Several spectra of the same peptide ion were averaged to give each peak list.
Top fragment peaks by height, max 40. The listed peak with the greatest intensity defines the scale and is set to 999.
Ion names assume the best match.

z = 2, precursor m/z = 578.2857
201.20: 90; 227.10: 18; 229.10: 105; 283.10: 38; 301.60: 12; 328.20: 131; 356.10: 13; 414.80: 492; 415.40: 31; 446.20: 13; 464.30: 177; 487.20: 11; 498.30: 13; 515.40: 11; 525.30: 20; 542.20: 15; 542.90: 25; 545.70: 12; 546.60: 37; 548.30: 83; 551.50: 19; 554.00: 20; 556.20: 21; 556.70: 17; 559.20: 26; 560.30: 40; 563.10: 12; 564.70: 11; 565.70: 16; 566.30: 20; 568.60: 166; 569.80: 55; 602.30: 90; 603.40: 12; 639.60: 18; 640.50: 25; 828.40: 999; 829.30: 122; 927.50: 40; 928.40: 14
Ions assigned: 201.20 [a2] | 229.10 [b2] | 328.20 [b3] | 414.80 [y7^2] | 464.30 [y8^2] | 602.30 [y5] | 603.40 [y5 isotope] | 828.40 [y7] | 829.30 [y7 isotope] | 927.50 [y8] | 928.40 [y8 isotope]
Best hit: DIVPEPENSR
Chance of being right: 90%
Alternative assignments: none
Molecular formula: C48H78N14O19 | Bond coverage: 3 of 9 | Protein's organism: Schizosaccharomyces pombe | Residues the ladder does not order: D1-I2, P4-E5, P6-R10

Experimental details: Organism: Schizosaccharomyces pombe. Fragmentation method: CID. Low-resolution MS/MS; allow 0.5 m/z on fragment masses.